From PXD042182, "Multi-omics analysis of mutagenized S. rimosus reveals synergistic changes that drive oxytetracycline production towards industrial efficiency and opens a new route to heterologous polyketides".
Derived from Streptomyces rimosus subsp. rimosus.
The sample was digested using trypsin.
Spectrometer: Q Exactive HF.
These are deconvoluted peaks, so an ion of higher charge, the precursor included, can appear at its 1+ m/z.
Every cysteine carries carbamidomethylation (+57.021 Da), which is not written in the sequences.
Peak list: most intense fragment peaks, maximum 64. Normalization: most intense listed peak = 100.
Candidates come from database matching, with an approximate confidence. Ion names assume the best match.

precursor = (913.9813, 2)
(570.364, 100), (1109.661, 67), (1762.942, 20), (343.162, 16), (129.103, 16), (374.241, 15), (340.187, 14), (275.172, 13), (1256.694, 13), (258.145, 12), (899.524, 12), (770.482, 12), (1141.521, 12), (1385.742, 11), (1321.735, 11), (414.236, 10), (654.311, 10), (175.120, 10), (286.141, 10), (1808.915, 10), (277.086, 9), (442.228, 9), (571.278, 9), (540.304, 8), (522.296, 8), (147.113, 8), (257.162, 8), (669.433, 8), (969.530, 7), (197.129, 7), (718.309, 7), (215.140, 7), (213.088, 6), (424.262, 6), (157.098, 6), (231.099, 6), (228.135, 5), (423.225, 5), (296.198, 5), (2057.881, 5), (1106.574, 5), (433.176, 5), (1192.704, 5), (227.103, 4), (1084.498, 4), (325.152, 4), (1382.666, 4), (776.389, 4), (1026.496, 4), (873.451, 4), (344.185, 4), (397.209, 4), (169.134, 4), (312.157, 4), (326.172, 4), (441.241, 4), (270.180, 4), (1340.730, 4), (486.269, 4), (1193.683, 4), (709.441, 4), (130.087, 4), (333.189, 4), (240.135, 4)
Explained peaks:
* 147.11 = y1 +K
* 275.17 = y2 +Q
* 374.24 = y3 +V
* 570.36 = y5 +PV
* 669.43 = y6 +V
* 770.48 = y7 +T
* 899.52 = y8 +E
* 1109.66 = y10 +PL
* 1256.69 = y11 +M(+15.99)
* 1385.74 = y12 +E
* 286.14 = b3 +GDL
* 343.16 = b4 +G
* 442.23 = b5 +V
* 571.28 = b6 +E
* 718.31 = b7 +M(+15.99)
* 129.10 = y1-H2O
* 130.09 = y1-NH3
* 257.16 = y2-H2O
* 1192.70 = y11-CH4SO
* 1321.74 = y12-CH4SO
* 325.15 = b4-H2O
* 654.31 = b7-CH4SO
* 258.15 = a3
* 414.24 = a5
* 157.10 = int GV
* 169.13 = int VP-CO
* 197.13 = int VP
* 213.09 = int ET-H2O
* 228.14 = int VQ
* 231.10 = int ET
* 270.18 = int LGV
* 277.09 = int EM(+15.99)
* 296.20 = int VPV
* 326.17 = int LET-H2O
* 340.19 = int PLE
* 344.19 = int LET
* 433.18 = int GVEM(+15.99)
* 540.30 = int PLETV
Ranked matches:
  GDLGVEM(+15.99)PLETVPVVQK [99%]
Elemental formula: C80H135N19O27S; Monoisotopic mass: 1825.9496 Da; Explained intensity: 76%; Backbone bonds with an ion: 12 of 16; Taxon: Streptomyces rimosus; Observed mass: 1825.948 Da